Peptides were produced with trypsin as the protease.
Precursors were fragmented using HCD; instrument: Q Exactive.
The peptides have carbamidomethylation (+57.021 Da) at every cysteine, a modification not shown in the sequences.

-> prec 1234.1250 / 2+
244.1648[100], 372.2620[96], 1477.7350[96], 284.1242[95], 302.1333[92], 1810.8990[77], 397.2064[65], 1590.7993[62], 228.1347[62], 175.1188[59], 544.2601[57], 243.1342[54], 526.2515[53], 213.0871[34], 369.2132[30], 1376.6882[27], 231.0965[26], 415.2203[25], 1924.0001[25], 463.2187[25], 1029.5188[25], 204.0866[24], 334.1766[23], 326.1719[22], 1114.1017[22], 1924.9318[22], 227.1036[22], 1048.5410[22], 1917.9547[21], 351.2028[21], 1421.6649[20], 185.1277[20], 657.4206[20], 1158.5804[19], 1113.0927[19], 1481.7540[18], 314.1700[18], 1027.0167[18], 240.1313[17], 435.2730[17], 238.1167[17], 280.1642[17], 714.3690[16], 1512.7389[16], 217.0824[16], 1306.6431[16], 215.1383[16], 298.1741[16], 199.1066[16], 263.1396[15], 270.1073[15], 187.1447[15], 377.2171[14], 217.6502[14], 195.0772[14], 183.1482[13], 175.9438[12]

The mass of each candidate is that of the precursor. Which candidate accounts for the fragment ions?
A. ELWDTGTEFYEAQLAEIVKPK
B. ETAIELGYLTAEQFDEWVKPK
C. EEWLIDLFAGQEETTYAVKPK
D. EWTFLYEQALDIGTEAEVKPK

Option B, ETAIELGYLTAEQFDEWVKPK.

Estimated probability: 99%
Interpreted peaks: 185.13 [internal-AI] | 187.14 [internal-LT-CO] | 213.09 [b2-H2O] | 215.14 [internal-LT] | 231.10 [b2] | 243.13 [internal-IE] | 244.16 [y2] | 284.12 [b3-H2O] | 302.13 [b3] | 314.17 [internal-AIE] | 334.18 [internal-LGY] | 372.26 [y3] | 397.21 [b4-H2O] | 415.22 [b4] | 463.22 [internal-ELGY] | 526.25 [b5-H2O] | 544.26 [b5] | 657.42 [y5] | 714.37 [b7] | 1027.02 [y17++] | 1048.54 [y8] | 1158.58 [y9-H2O] | 1376.69 [y11] | 1477.74 [y12] | 1590.80 [y13] | 1810.90 [y15] | 1924.00 [y16]